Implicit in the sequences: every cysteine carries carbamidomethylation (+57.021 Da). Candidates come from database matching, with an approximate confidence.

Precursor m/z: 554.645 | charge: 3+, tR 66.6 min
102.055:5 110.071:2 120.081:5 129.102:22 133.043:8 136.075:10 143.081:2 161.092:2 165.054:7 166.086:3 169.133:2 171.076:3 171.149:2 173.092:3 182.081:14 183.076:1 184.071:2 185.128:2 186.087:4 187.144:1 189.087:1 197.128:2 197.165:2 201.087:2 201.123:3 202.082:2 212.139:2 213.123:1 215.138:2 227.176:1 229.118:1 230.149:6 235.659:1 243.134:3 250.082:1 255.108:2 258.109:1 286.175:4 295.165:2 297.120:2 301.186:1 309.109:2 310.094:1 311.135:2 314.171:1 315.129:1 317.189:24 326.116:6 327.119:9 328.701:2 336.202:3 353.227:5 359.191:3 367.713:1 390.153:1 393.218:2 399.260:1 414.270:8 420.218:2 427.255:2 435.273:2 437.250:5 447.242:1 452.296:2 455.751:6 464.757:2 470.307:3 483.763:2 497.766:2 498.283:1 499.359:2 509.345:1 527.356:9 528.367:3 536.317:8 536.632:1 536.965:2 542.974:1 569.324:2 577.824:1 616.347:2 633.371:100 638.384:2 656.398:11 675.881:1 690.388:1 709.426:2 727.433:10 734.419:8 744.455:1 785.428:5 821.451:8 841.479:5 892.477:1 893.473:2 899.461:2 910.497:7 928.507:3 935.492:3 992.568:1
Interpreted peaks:
y(1): 182.081
y(3): 437.250
y(4): 536.317
y(5): 633.371
y(5) 2+: 317.189
y(6): 734.419
y(6) 2+: 367.713
y(7): 821.451
y(8): 935.492
b(2): 230.149
b(3): 301.186
b(4): 414.270
b(5): 527.356
b(6): 656.398
b(6) 2+: 328.701
b(7): 727.433
b(8): 841.479
b(9): 928.507
b(9) 2+: 464.757
y(5)-NH3: 616.347
b(2)-H2O: 212.139
b(2)-NH3: 213.123
b(5)-H2O: 509.345
b(6)-H2O: 638.384
b(7)-H2O: 709.426
b(9)-H2O: 910.497
b(9)-H2O 2+: 455.751
a(5): 499.359
internal ST-CO: 161.092
internal PV-CO: 169.133
internal ST-H2O: 171.076
internal TA: 173.092
internal EA-H2O: 183.076
internal NS-H2O: 184.071
internal AL: 185.128
internal AN: 186.087
internal ST: 189.087
internal PV: 197.128
internal EA: 201.087
internal NS: 202.082
internal LE-CO: 215.138
internal LL: 227.176
internal LE: 243.134
internal TAL: 286.175
internal EAN-H2O: 297.120
internal LEA: 314.171
internal EAN: 315.129
internal PVR: 353.227
internal TALL: 399.260
internal ALLE: 427.255
internal PVRV: 452.296
imm E: 102.055
imm Y: 136.075
Top hit: KTALLEANSTPVRVY (confidence 0.99)
Modifications: none; Elemental formula: C74H124N20O23; Monoisotopic mass: 1660.9148 Da; Backbone bonds with an ion: 12 of 14; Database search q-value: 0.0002; Protein match: Isoform 2 of Pleckstrin homology domain-containing family B member 1 (PLEKHB1, Q9UF11-2); Location: 120-134; Precursor neutral mass: 1660.913 Da; Order not shown by the fragments: K1-T2, R13-V14

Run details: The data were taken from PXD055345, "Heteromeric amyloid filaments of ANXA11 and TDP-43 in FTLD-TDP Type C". The origin of the sample is Homo sapiens. Conditions of this sample: material: prefrontal cortex, sarkosyl-insoluble filament extract; clinical group: FTLD-TDP type C; extract: sarkosyl-insoluble, chymotrypsin digest; fraction: 1. Digestion enzyme: chymotrypsin. Instrument: Q Exactive Plus, HCD.